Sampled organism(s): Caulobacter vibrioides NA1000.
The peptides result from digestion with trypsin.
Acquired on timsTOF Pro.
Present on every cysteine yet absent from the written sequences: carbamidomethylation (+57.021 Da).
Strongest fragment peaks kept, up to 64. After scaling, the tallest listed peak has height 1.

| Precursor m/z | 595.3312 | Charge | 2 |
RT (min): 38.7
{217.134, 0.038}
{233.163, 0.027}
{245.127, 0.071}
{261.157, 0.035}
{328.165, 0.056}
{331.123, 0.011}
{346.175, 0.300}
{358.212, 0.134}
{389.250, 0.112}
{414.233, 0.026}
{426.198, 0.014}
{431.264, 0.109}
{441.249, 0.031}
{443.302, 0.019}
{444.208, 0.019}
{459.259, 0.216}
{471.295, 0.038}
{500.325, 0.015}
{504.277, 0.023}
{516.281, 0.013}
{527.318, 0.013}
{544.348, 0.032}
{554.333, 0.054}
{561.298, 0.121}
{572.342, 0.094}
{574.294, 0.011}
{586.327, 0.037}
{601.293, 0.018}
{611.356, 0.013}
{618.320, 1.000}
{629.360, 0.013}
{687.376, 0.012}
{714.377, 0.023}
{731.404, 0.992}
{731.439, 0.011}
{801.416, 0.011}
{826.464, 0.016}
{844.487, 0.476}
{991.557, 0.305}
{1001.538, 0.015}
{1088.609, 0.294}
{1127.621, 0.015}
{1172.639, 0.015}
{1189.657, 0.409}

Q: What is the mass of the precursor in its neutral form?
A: 1188.648 Da, which is the difference m/z − 1.00728 multiplied by 2.

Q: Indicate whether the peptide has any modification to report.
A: Modifications to report: none.

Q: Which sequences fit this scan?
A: TPFLLGGDTIR - secure, 99%

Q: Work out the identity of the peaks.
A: internal PF-CO 217.134, internal FL-CO 233.163, internal PF 245.127, internal FL 261.157, b3-H2O+ 328.165, internal GGDT 331.123, b3+ 346.175, internal PFL 358.212, y3+ 389.250, y8-NH3++ 414.233, a4+ 431.264, b4-H2O+ 441.249, b4+ 459.259, internal PFLL 471.295, y4+ 504.277, a5+ 544.348, b5-H2O+ 554.333, y5+ 561.298, b5+ 572.342, precursor-H2O++ 586.327, y6-NH3+ 601.293, b6-H2O+ 611.356, y6+ 618.320, b6+ 629.360, y7-NH3+ 714.377, y7+ 731.404, b8+ 801.416, y8+ 844.487, y9+ 991.557, y10+ 1088.609, precursor+ 1189.657

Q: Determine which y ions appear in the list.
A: y3, y4, y5, y6, y7, y8, y9 and y10.